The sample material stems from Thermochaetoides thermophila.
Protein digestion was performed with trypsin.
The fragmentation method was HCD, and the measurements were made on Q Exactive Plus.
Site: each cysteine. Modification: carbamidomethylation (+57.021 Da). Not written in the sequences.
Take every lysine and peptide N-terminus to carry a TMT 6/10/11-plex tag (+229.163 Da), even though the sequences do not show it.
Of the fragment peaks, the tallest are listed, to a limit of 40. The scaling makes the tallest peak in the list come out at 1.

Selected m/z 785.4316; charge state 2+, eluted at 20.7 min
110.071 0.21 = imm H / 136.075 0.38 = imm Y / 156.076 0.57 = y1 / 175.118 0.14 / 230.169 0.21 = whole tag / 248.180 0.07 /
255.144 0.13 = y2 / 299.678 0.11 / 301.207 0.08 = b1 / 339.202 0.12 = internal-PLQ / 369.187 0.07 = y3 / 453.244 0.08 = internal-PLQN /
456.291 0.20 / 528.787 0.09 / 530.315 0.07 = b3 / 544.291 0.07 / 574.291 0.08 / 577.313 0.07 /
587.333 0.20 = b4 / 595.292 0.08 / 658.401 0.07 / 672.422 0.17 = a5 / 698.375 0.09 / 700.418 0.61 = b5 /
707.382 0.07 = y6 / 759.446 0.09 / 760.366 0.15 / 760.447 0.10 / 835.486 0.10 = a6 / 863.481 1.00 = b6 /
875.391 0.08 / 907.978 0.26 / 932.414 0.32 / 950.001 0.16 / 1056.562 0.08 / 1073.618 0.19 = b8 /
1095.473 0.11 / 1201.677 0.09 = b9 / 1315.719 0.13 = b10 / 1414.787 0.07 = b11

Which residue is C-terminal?
It is histidine (H).

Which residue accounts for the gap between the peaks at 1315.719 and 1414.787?
The residue matching the gap of 99.068 is valine (V), residue mass 99.068.

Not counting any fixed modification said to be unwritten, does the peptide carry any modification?
None to report.

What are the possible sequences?
ATQGIYPLQNVH, 0.99

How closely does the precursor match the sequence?
Using the theoretical m/z of 785.4330, one obtains an error of -1.7 ppm.